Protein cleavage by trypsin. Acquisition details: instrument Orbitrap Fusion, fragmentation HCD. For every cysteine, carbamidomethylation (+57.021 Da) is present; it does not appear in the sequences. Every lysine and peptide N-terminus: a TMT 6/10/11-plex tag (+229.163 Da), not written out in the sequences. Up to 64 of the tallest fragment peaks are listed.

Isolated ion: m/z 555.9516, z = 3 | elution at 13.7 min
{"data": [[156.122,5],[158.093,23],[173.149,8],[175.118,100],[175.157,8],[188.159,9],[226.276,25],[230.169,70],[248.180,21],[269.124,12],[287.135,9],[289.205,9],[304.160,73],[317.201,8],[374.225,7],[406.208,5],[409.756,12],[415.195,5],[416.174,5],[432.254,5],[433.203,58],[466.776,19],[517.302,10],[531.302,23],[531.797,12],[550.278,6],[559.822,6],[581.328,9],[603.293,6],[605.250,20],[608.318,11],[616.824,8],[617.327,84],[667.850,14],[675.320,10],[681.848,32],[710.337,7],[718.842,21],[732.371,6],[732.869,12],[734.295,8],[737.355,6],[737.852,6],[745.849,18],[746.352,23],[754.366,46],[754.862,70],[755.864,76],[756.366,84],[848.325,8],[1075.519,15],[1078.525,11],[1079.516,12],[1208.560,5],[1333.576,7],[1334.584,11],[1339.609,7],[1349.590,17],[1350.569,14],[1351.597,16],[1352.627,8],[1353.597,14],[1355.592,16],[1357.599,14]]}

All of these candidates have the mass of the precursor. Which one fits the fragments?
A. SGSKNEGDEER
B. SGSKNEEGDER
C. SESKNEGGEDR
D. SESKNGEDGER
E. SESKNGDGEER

The answer is A. Tally of matched b and y ions: 16 for A, 13 for B, 3 for C, 7 for D and 9 for E.

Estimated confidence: 99%
Interpreted peaks: {"158.093": "y1-NH3", "175.118": "y1", "230.169": "tag ion", "287.135": "y2-NH3", "289.205": "a1", "304.160": "y2", "317.201": "b1", "374.225": "b2", "409.756": "b4 2+", "415.195": "y3-H2O", "416.174": "y3-NH3", "433.203": "y3", "466.776": "b5 2+", "531.302": "b6 2+", "550.278": "parent-NH3 3+", "559.822": "b7 2+", "603.293": "y8 2+", "605.250": "y5", "608.318": "b8-H2O 2+", "617.327": "b8 2+", "675.320": "y10 2+", "681.848": "b9 2+", "734.295": "y6", "737.355": "b10-H2O 2+", "737.852": "b10-NH3 2+", "848.325": "y7"}